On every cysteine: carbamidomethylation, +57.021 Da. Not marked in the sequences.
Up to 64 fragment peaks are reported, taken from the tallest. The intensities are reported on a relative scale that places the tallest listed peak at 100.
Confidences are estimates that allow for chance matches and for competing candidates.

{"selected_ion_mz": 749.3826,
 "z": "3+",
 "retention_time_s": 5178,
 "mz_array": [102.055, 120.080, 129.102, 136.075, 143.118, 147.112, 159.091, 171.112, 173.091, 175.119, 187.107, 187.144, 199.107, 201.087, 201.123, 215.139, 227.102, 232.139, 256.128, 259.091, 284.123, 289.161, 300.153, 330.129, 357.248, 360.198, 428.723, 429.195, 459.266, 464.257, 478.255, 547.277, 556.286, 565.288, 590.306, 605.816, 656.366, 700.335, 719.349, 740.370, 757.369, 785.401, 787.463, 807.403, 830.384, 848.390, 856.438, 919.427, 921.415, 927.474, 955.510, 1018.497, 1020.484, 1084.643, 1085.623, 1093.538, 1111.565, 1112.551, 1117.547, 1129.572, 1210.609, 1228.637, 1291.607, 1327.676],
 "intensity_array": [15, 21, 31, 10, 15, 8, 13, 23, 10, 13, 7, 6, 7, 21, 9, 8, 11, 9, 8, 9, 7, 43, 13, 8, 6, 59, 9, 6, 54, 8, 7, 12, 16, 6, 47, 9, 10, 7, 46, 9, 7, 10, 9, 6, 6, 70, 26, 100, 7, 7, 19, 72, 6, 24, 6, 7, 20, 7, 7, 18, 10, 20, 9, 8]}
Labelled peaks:
| m/z | ion |
|---|---|
| 175.12 | y1 |
| 232.14 | y2 |
| 289.16 | y3 |
| 360.20 | y4 |
| 459.27 | y5 |
| 590.31 | y6 |
| 719.35 | y7 |
| 848.39 | y8 |
| 919.43 | y9 |
| 1018.50 | y10 |
| 656.37 | b6 |
| 785.40 | b7 |
| 856.44 | b8 |
| 428.72 | b8++ |
| 955.51 | b9 |
| 478.26 | b9++ |
| 1129.57 | b11 |
| 565.29 | b11++ |
| 1228.64 | b12 |
| 830.38 | y8-H2O |
| 1111.57 | b11-H2O |
| 1112.55 | b11-NH3 |
| 556.29 | b11-H2O++ |
| 605.82 | b12-H2O++ |
| 143.12 | int. GL-CO |
| 171.11 | int. GL |
| 173.09 | int. EA-CO |
| 187.11 | int. VS |
| 201.09 | int. EA |
| 259.09 | int. EE |
| 300.15 | int. EGL |
| 330.13 | int. AEE |
| 429.20 | int. EEGL |
| 102.06 | E immonium |
Peptide call: VKEEGLEAVSSVVAEEMVAGGR
P(correct): 98%
Also possible: none in contention
Calculated monoisotopic mass: 2245.1260 Da
Precursor error: -0.0 ppm
Matched intensity: 74%
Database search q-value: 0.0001
Order taken from the database: V1-L6

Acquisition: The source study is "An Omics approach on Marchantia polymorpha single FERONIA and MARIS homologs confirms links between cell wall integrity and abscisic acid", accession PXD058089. Organism of origin: Marchantia polymorpha. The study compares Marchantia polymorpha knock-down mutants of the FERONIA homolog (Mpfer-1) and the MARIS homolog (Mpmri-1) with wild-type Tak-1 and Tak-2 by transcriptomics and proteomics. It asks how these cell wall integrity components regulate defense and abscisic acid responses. Experimental condition: run type: fraction series; material: thallus with rhizoids; pooled conditions: Tak-1, Tak-2, Mpfer-1, Mpmri-1; extract: strong cation exchange fractionation; fraction: SCX fraction 7. Enzyme: trypsin. Note that the data were acquired on Q Exactive Plus with HCD fragmentation.